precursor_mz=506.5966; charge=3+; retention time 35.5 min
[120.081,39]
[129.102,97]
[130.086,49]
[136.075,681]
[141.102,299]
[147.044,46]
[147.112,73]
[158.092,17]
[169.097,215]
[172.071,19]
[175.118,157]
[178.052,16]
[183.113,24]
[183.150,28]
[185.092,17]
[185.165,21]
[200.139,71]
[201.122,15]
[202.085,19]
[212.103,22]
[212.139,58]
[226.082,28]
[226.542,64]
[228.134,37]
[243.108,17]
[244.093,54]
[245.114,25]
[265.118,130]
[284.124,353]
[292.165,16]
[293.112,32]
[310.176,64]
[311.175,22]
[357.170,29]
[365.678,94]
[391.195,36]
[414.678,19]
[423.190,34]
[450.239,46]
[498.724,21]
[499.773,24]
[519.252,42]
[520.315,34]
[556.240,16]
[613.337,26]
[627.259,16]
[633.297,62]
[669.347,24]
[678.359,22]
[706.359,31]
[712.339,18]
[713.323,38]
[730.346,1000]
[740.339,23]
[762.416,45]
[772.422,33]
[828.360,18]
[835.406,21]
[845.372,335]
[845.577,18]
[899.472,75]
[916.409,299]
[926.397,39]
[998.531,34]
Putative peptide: YENIVHNQPIYK - 99%
Modified residues: none | Calculated mass: 1516.7674 Da | Mass error: +0.4 ppm | Cleavages seen: 7 of 11 | Protein's organism: Fervidobacterium changbaicum | Measured neutral mass: 1516.768 Da
Assignments: 129.102 is y1-H2O; 130.086 is y1-NH3; 136.075 is imm. Y; 147.112 is y1; 265.118 is a2; 292.165 is y2-H2O; 293.112 is b2; 310.176 is y2; 450.239 is y7(2+); 499.773 is y8(2+); 520.315 is y4; 613.337 is y10(2+); 669.347 is y11-NH3(2+); 762.416 is y6; 899.472 is y7; 998.531 is y8

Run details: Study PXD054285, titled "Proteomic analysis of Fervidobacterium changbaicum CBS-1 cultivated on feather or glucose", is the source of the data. Sample from Fervidobacterium changbaicum. Sample details: strain: CBS-1; genome: CP026721. Proteolysis was carried out with trypsin. Data acquired on Orbitrap Exploris 480.